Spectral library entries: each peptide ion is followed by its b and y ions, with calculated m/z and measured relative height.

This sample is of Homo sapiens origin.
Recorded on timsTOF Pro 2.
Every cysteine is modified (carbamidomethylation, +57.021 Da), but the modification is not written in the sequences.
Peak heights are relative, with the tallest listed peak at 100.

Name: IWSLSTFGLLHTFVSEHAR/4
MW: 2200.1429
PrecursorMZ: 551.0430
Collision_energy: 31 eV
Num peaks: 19
383.215 59 y(3)
387.203 31 b(3)
512.258 32 y(4)
542.270 53 y(9)^2+
598.812 44 y(10)^2+
599.290 34 y(5)
683.865 88 y(12)^2+
698.358 30 y(6)
757.399 21 y(13)^2+
801.938 53 b(14)^2+
807.923 64 y(14)^2+
835.435 23 b(7)
845.426 100 y(7)
845.454 27 b(15)^2+
851.439 32 y(15)^2+
946.474 58 y(8)
951.497 44 y(17)^2+
1083.533 21 y(9)
1196.617 30 y(10)

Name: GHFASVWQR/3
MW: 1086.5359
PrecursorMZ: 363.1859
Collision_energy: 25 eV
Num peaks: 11
300.150 24 b(6)^2+
303.178 28 y(2)
342.156 21 b(3)
413.193 29 b(4)
447.235 15 y(7)^2+
489.257 100 y(3)
500.225 21 b(5)
588.325 7 y(4)
599.294 6 b(6)
675.357 25 y(5)
746.394 17 y(6)

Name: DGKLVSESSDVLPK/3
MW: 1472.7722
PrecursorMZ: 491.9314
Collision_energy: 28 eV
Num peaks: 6
571.345 69 y(5)
651.369 83 y(12)^2+
658.377 52 y(6)
729.378 79 b(7)
745.409 100 y(7)
874.452 80 y(8)

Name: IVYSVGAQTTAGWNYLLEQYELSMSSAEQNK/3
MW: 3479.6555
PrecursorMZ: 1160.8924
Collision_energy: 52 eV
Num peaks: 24
261.156 71 y(2)
463.255 55 b(4)
518.257 87 y(4)
562.324 60 b(5)
589.294 47 y(5)
619.345 67 b(6)
676.326 52 y(6)
690.382 67 b(7)
693.814 89 y(12)^2+
757.843 65 y(13)^2+
763.358 71 y(7)
818.441 43 b(8)
878.907 76 y(15)^2+
894.399 35 y(8)
919.488 69 b(9)
981.431 58 y(9)
1016.980 100 y(17)^2+
1094.515 75 y(10)
1223.557 39 y(11)
1334.674 33 b(13)
1386.621 61 y(12)
1448.717 46 b(14)
1509.711 9 y(27)^2+
1643.722 33 y(14)

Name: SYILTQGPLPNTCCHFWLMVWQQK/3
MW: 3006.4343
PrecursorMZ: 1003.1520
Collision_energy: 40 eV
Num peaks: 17
364.187 61 b(3)
403.230 57 y(3)
477.271 40 b(4)
578.318 49 b(5)
589.309 52 y(4)
688.378 34 y(5)
701.858 97 y(10)^2+
706.377 47 b(6)
763.398 46 b(7)
781.873 61 y(11)^2+
912.413 6 y(13)^2+
1017.960 100 y(15)^2+
1123.029 68 y(17)^2+
1151.540 24 y(18)^2+
1215.569 40 y(19)^2+
1266.093 58 y(20)^2+
1322.635 78 y(21)^2+

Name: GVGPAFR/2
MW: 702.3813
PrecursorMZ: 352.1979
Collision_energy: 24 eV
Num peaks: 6
311.171 43 b(4)
322.187 53 y(2)
393.224 100 y(3)
490.277 46 y(4)
529.277 35 b(6)
646.367 32 y(6)

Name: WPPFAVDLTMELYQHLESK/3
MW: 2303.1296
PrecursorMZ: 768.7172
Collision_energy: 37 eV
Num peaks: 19
284.139 55 b(2)
476.271 68 y(4)
509.272 56 y(8)^2+
599.298 41 b(5)
613.330 57 y(5)
639.313 100 y(10)^2+
741.389 6 y(6)
813.393 51 b(7)
888.945 50 y(15)^2+
904.452 22 y(7)
1011.006 58 y(17)^2+
1017.536 56 y(8)
1027.525 40 b(9)
1059.532 59 y(18)^2+
1079.519 59 b(18)^2+
1146.579 33 y(9)
1277.620 59 y(10)
1287.608 46 b(11)
1378.667 58 y(11)

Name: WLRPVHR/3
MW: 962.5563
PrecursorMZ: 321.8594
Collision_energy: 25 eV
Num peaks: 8
254.653 25 y(4)^2+
312.178 51 y(2)
332.704 100 y(5)^2+
389.246 89 y(6)^2+
411.246 74 y(3)
456.272 43 b(3)
508.299 80 y(4)
664.400 7 y(5)

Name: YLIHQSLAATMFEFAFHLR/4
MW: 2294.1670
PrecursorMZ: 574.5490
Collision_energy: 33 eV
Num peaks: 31
288.203 24 y(2)
322.187 34 y(5)^2+
328.182 27 b(5)^2+
371.698 23 b(6)^2+
395.722 31 y(6)^2+
425.262 13 y(3)
428.240 27 b(7)^2+
460.243 30 y(7)^2+
463.758 27 b(8)^2+
499.277 26 b(9)^2+
527.298 29 b(4)
533.777 48 y(8)^2+
549.801 22 b(10)^2+
572.330 49 y(4)
599.297 21 y(9)^2+
643.367 72 y(5)
655.356 29 b(5)
742.388 59 b(6)
790.436 97 y(6)
855.472 29 b(7)
919.478 100 y(7)
926.509 22 b(8)
953.475 25 y(16)^2+
997.547 24 b(9)
1066.547 20 y(8)
1066.559 26 y(18)^2+
1098.594 5 b(10)
1197.587 12 y(9)
1229.635 21 b(11)
1369.672 26 y(11)
1440.709 12 y(12)

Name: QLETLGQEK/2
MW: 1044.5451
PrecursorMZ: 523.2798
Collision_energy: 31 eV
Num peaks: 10
242.150 13 b(2)
276.155 24 y(2)
371.193 12 b(3)
404.214 19 y(3)
461.235 67 y(4)
574.320 100 y(5)
642.346 20 b(6)
675.367 87 y(6)
804.410 96 y(7)
917.494 16 y(8)

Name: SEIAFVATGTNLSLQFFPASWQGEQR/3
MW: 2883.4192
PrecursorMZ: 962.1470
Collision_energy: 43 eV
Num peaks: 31
303.178 57 y(2)
330.166 42 b(3)
401.203 55 b(4)
402.193 52 y(6)^2+
432.220 31 y(3)
489.242 23 y(4)
529.754 46 y(9)^2+
548.271 27 b(5)
603.289 62 y(10)^2+
617.300 34 y(5)
647.340 52 b(6)
676.823 72 y(11)^2+
718.377 33 b(7)
797.394 5 y(13)^2+
803.379 38 y(6)
819.425 36 b(8)
890.411 45 y(7)
961.449 47 y(8)
977.494 29 b(10)
1058.501 100 y(9)
1084.032 49 y(19)^2+
1091.537 5 b(11)
1119.551 75 y(20)^2+
1204.621 41 b(12)
1205.570 36 y(10)
1242.619 21 y(22)^2+
1291.653 42 b(13)
1352.638 25 y(11)
1480.697 23 y(12)
1532.796 25 b(15)
1679.864 26 b(16)